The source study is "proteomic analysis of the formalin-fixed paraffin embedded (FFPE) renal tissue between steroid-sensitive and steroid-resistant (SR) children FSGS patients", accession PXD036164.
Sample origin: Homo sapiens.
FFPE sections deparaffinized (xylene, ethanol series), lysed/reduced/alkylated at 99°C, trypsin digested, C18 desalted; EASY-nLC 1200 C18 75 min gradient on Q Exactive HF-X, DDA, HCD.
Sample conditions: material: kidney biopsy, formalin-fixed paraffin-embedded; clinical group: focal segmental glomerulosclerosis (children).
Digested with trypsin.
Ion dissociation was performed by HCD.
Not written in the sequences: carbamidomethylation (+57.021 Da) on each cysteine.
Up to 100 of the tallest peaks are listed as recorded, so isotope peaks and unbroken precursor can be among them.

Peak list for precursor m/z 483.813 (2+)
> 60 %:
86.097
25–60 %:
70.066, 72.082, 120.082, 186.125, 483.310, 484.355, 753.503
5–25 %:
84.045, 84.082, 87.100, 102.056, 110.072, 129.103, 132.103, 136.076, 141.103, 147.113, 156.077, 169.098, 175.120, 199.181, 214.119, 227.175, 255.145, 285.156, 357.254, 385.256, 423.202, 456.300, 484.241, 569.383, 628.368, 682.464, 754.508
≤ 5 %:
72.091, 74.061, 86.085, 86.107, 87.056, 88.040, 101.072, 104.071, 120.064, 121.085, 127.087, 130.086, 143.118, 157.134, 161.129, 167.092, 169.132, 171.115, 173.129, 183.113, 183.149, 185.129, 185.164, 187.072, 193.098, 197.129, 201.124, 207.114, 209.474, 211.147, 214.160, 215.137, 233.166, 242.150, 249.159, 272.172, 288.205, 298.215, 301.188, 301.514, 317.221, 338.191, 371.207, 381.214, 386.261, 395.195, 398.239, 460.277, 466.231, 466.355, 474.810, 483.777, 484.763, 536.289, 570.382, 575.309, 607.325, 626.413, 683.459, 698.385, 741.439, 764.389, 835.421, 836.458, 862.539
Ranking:
1) NVALLALPR - 0.99
Chemical formula: C44H79N13O11 | Calculated monoisotopic mass: 965.6022 Da | Organism: Homo sapiens | Order not fixed by the main ion series: N1-V2
Marked peaks:
L/I immonium	86.10
V immonium	72.08
a2	186.13
P immonium	70.07
y7	753.50
b2	214.12
y1	175.12
y5	569.38
y4	456.30
b3	285.16
y7 M+1	754.51
y6	682.46
int(LL-CO)	199.18
int(LL)	227.18
y3	385.26
y2-NH3	255.15
L/I immonium M+1	87.10
int(VA-CO)	143.12
int(AL-CO)	157.13
y2	272.17
int(LP-CO)	183.15
y5 M+1	570.38
int(VA)	171.12
a1	87.06
b4	398.24
int(AL)	185.13
parent-H2O++	474.81
y3 M+1	386.26
int(ALL)	298.22
b4-NH3	381.21
int(LP)	211.15